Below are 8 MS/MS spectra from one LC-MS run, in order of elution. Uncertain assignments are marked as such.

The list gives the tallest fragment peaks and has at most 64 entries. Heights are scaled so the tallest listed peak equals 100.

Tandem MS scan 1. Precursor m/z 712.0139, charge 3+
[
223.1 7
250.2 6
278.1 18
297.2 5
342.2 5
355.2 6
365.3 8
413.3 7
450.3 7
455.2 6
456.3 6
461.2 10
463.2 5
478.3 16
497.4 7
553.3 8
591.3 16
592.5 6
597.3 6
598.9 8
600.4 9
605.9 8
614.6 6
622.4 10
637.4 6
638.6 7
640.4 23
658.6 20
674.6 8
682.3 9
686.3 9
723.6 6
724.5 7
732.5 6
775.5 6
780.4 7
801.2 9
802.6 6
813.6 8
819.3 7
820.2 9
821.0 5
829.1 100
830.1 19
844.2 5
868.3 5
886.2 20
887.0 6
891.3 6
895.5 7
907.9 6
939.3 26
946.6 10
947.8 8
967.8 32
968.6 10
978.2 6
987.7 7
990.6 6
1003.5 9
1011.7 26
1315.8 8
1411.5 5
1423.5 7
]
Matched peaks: y15^2 (829.1), y17^2 (967.8), y16^2 (886.2), y12^2 (658.6), b4 (478.3), y16^3 (591.3), y9 (946.6), b4-NH3 (461.2), y15-H2O^2 (820.2), b9 (1003.5), y18^3 (674.6), y15^3 (553.3), y12 (1315.8), b7 (819.3), y14^2 (780.4)
Proposed peptide: ISYNPDEPSK(cam)PSNIESATK (tentative) / ISYNPDEPSKPSNIESATK(cam) (speculative) / ISYNPDEPSKPSNIE(cam)SATK (speculative)
The doubt is over which residue is modified.

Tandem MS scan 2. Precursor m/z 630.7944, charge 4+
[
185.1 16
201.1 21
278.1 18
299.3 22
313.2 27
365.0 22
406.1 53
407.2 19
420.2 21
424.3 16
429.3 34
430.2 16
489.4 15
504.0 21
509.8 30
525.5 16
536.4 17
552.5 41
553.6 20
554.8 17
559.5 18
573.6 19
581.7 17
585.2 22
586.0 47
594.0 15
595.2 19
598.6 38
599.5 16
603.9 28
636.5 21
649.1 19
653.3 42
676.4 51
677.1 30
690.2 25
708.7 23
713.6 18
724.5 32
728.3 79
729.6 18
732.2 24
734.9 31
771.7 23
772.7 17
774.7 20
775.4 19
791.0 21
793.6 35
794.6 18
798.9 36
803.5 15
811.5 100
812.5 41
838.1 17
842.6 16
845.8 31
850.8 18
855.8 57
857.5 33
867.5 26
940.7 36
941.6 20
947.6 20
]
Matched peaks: y7 (811.5), b6 (728.3), b15^2 (855.8), y12^2 (676.4), y5 (653.3), y7 isotope (812.5), y4 (552.5), y16^3 (598.6), y8 (940.7), b7 (857.5), y6 (724.5), b2 (201.1), b14^2 (791.0), y8 isotope (941.6), y4 isotope (553.6), y3 (424.3)
Proposed peptide: ISYNPDEPSKPSNIESATKNYK and a calcium ion in place of two protons (+37.947 Da), position not fixed by the fragments (good)

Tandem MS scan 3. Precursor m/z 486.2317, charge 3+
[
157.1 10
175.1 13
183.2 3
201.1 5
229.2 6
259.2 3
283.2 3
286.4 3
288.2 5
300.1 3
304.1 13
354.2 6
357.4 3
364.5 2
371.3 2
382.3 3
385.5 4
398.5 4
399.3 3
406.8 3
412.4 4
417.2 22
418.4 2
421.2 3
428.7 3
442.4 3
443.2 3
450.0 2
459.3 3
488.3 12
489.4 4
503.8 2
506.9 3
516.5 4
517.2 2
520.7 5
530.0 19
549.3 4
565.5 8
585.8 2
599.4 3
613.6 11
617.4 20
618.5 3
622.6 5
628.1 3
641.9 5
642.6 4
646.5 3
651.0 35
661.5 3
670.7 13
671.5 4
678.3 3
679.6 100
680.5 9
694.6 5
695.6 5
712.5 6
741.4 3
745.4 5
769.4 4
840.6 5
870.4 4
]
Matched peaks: no ion series assigned
Proposed peptide: no peptide assigned

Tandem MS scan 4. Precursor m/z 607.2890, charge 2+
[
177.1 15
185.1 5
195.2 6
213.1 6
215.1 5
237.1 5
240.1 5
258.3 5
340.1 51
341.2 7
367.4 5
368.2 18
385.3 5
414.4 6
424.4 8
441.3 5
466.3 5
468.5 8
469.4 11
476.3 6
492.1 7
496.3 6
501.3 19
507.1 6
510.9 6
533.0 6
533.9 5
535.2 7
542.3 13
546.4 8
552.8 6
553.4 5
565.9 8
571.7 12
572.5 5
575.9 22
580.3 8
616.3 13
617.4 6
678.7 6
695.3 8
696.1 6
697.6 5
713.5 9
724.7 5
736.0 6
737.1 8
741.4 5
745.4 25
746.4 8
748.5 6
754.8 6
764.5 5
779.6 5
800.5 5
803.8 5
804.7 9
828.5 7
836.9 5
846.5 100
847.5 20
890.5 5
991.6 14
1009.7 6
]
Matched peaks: y8 (846.5), a2 (340.1), y7 (745.4), y8 isotope (847.5), y5 (501.3), b2 (368.2), a1 (177.1), y9-H2O (991.6), y6 (616.3), b3 (469.4), y7 isotope (746.4), b4-H2O (580.3), b5-H2O (695.3), y8-H2O (828.5), y4 (414.4), y6 isotope (617.4), a3 (441.3)
Proposed peptide: (cam)-FYTEDSPGLK (fair)

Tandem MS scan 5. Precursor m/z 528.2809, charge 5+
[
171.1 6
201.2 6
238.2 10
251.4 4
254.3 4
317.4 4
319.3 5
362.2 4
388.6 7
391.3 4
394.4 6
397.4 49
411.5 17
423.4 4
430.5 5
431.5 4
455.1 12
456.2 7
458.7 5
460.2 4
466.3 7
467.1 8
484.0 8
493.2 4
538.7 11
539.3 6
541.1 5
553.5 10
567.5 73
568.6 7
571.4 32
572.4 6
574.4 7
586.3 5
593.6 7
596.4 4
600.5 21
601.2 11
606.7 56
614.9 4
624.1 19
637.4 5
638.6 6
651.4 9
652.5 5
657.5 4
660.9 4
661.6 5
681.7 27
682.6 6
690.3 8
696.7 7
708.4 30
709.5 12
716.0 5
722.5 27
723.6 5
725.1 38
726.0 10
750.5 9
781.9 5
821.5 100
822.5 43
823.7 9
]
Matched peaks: b8 (821.5), y9^2 (567.5), y16^3 (606.7), b8 isotope (822.5), y12^2 (725.1), b7 (708.4), b21^3 (722.5), y11^2 or y5 (681.7), y10^2 (624.1), b8^2 (411.5), b7 isotope (709.5), y12^3 (484.0), b2 (171.1)
Proposed peptide: AVGHLDDLPGTLSDLSDLHAHK(cam)LR (speculative) / AVGHLDDLPGTLSDLSDLH(cam)AHKLR (speculative) / AVGHLDDLPGTLSDLSDLHAH(cam)KLR (speculative)
The doubt is over which residue is modified.

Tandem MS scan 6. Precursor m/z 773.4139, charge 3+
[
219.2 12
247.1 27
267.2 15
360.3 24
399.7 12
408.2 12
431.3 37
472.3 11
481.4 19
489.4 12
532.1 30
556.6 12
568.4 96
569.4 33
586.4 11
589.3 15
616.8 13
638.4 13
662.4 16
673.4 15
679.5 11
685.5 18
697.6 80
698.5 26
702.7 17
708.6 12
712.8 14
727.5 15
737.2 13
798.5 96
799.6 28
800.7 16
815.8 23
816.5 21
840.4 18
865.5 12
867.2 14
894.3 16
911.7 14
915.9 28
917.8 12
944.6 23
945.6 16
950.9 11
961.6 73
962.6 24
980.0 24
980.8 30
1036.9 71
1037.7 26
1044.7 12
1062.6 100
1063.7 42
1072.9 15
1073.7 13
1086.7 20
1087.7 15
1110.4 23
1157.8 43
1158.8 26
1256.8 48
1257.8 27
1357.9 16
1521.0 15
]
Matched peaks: y8 (1062.6), y4 (568.4), y6 (798.5), y5 (697.6), y7 (961.6), y17^2 (1036.9), b11 (1256.8), b10 (1157.8), y8 isotope (1063.7), y3 (431.3), y4 isotope (569.4), y8^2 (532.1), y6 isotope (799.6), y15^2 (915.9), b11 isotope (1257.8), b2 (247.1), b10 isotope (1158.8), y5 isotope (698.5), y7 isotope (962.6), y2 or b3 (360.3), b17^2 or y16^2 (980.0), b16^2 or y7-NH3 (944.6), y18^2 (1110.4), b9 (1086.7), y7^2 (481.4), b12 (1357.9), b9 isotope (1087.7), b18^2 (1072.9), b15-H2O^2 (867.2), y10^2 (616.8), b4 (489.4), a2 (219.2), y8-H2O (1044.7), b12^2 or y5-H2O (679.5), b5-NH3 (586.4)
Proposed peptide: VFLENVIRDAVTYTEHAK(cam)R (fair) / VFLENVIRDAVTYTEH(cam)AKR (speculative)
The doubt is over which residue is modified.

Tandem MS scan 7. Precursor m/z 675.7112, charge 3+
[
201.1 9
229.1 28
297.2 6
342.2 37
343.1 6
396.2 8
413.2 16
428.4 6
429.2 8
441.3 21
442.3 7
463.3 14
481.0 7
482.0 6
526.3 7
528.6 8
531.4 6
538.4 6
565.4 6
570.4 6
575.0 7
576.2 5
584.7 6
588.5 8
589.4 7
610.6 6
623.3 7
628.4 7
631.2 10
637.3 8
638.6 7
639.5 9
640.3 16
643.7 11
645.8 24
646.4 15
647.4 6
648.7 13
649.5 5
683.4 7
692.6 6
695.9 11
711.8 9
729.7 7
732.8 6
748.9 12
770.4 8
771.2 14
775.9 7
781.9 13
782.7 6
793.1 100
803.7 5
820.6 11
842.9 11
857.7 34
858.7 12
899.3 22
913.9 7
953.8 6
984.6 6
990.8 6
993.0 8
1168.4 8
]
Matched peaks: y15^2 (793.1), b3 (342.2), y8 (857.7), b2 (229.1), y12^2 (645.8), y17^2 (899.3), b4 (441.3), a4 (413.2), y8 isotope (858.7), y13^2 (695.9), y16^2 (842.9), a2 (201.1), b15^2 (775.9), b4 isotope (442.3), b5 (538.4), y5-H2O (570.4)
Proposed peptide: VELVPPTPAEIPTAIQSLK and a sodium ion in place of a proton (+21.982 Da), position not fixed by the fragments (tentative)

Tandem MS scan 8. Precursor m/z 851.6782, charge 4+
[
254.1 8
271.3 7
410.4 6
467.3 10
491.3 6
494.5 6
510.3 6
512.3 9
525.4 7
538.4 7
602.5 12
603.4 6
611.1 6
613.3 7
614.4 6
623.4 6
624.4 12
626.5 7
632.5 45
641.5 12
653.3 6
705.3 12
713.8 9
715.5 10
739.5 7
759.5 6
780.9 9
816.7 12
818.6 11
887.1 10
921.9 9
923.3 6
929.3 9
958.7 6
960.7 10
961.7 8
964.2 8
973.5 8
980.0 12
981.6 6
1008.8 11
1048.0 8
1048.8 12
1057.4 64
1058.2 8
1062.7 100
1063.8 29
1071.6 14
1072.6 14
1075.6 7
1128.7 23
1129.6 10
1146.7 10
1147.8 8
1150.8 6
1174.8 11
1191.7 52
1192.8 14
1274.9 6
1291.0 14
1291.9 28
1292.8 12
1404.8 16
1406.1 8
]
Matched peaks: y20^2 (1057.4), b11 (1291.9), b10 (1128.7), y18^2 (980.0), b11 isotope (1292.8), y5 (602.5), y20^3 (705.3), y7 or b15^2 (816.7), y19^2 (1008.8), y6 (715.5), b10 isotope (1129.6), y11 (1146.7), y9 (960.7), y16^2 (887.1), y14^2 (780.9), y11 isotope (1147.8), b7-H2O (739.5), y10 (1075.6), b6-H2O (626.5), y10^2 (538.4), b9 (981.6), y5 isotope (603.4), y12 (1274.9), b17^2 (923.3)
Proposed peptide: ATVVC(cam)LISDFYPGSVNVVWKADGSTINQNVK with a sodium ion in place of a proton (+21.982 Da); the site is not settled (good)
Organism: Ovis aries

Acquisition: Organism(s): Ovis aries. The study examines how chronic oral bisphenol S exposure (0 or 50 µg/kg/day) affects the granulosa cell proteome of ewes on restricted or well-fed diets, in a 2x2 design with 4 pooled biological replicates per group. Sample conditions: strain: Ile-de-France; material: granulosa cells from preovulatory follicles; fraction: gel band 4. Enzyme: trypsin. The spectra were recorded on LTQ Orbitrap Velos. Fragment m/z values are accurate only to about 0.5.